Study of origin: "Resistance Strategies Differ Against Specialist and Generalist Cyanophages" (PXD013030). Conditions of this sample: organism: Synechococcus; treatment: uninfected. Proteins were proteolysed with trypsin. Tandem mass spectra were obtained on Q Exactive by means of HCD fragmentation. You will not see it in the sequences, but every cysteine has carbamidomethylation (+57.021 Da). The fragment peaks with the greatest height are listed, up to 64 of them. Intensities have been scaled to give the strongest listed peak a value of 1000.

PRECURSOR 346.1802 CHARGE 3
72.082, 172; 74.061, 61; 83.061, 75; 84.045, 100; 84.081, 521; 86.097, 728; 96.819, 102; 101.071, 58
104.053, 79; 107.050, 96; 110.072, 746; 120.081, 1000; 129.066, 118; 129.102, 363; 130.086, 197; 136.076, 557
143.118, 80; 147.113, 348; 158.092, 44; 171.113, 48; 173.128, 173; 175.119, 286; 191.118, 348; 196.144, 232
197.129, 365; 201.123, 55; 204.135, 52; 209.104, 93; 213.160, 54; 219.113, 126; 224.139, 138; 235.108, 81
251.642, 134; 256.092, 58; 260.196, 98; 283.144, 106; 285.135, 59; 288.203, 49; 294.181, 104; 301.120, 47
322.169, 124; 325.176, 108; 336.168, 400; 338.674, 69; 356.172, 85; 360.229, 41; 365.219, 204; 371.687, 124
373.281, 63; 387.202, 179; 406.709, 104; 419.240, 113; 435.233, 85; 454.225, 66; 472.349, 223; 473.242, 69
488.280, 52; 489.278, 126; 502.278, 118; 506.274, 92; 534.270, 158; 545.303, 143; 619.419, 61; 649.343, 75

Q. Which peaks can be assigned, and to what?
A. 147.113 [y1 +K], 74.061 [y1++], 294.181 [y2 +F], 365.219 [y3 +A], 502.278 [y4 +H], 251.642 [y4++], 649.343 [y5 +F], 325.176 [y5++], 406.709 [y6++ +Y], 129.102 [y1-H2O], 130.086 [y1-NH3], 84.045 [a1], 197.129 [a2], 191.118 [int(AF-CO)], 209.104 [int(HA)], 219.113 [int(AF)], 285.135 [int(FH)], 356.172 [int(FHA)], 84.081 [immonium K-NH3], 86.097 [immonium L/I], 101.071 [immonium Q], 110.072 [immonium H], 120.081 [immonium F], 136.076 [immonium Y]

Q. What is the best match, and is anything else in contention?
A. [Gln->pyro-Glu]-QIYFHAFK
Estimated confidence: almost certain
Next best: none

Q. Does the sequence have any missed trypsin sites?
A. There are none.

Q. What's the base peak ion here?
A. The peak at m/z 120.081 is immonium F: the immonium ion of phenylalanine.

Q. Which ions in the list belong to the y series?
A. y1, y2, y3, y4, y5 and y6.

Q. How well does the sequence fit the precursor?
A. Error in ppm: +0.9 (calculated m/z 346.1799).